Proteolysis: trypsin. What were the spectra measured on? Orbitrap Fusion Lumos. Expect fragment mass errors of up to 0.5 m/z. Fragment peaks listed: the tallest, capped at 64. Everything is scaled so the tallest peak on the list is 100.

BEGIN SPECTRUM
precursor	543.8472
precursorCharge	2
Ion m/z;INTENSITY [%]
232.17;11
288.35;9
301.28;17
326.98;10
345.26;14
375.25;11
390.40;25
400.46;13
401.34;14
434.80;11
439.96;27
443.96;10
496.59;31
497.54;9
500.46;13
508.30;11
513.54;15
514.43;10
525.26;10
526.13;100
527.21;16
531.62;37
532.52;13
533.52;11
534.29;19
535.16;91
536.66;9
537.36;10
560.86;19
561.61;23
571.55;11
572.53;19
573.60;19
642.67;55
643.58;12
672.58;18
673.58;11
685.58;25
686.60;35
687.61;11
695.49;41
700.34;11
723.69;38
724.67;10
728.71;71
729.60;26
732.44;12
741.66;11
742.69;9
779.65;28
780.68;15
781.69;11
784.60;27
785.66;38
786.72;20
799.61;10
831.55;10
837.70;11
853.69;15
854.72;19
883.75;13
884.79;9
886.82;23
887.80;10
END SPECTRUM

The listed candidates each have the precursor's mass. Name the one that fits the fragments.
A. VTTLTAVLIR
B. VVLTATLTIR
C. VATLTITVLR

(A)

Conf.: 99%
Peak labels: y2 (288.35), y3 (401.34), y4 (500.46), precursor-H2O++ (535.16), y5 (571.55), y6 (672.58), b7 (686.60), b7 isotope (687.61), y7 (785.66), y7 isotope (786.72), b8 (799.61), y8 (886.82), y8 isotope (887.80)